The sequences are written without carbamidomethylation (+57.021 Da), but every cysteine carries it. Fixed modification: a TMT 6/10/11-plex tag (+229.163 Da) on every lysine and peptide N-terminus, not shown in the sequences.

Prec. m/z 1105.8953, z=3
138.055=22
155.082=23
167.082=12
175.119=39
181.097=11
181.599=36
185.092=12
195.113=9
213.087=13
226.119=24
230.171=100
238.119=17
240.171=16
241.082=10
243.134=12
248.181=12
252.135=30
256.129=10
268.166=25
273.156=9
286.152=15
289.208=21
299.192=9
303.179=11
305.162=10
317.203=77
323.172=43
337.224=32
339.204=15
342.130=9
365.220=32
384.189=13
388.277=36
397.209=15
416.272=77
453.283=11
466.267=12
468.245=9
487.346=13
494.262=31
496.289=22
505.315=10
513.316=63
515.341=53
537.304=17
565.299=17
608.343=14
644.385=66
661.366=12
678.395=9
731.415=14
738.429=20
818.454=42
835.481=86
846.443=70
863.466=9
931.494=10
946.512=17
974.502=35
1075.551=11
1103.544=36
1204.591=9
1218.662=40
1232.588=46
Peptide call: SVVESDQEEPPGLEAAETPSAQPPQPLQR
Estimated confidence: very high, 99%
Not ruled out: -
Chemical formula: C139[13C]4H228N37[15N]O52
Precursor error: +5.2 ppm
Share of listed intensity explained: 83%
Cleavages seen: 15 of 28
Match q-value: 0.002
Ion assignments: int(PG) 155.082, int(PS-H2O) 167.082, y1 175.119, int(PS) 185.092, int(PP) 195.113, int(QP) 226.119, whole tag 230.171, int(PSA-H2O) 238.119, int(LE) 243.134, int(PPG) 252.135, int(PSA) 256.129, int(PGL) 268.166, y2-NH3 286.152, a1 289.208, y2 303.179, b1 317.203, int(QPP) 323.172, int(QPL) 339.204, int(PPGL) 365.220, int(PSAQ) 384.189, a2 388.277, int(PGLE) 397.209, b2 416.272, int(PGLEA) 468.245, a3 487.346, int(PPGLE) 494.262, y4-NH3 496.289, y4 513.316, b3 515.341, int(PPGLEA) 565.299, b4 644.385, int(PPQPLQ) 661.366, b5 731.415, y6 738.429, y7-NH3 818.454, y7 835.481, b6 846.443, y8-NH3 946.512, b7 974.502, a8 1075.551, b8 1103.544, a9 1204.591, y11 1218.662, b9 1232.588

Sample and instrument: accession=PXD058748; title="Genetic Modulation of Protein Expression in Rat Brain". This sample is of Rattus norvegicus origin. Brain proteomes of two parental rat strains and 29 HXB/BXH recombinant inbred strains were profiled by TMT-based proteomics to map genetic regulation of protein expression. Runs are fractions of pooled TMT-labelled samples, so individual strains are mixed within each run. Conditions of this sample: material: whole brain. Proteolysis: trypsin. MS instrument: Orbitrap Fusion | fragmentation: HCD.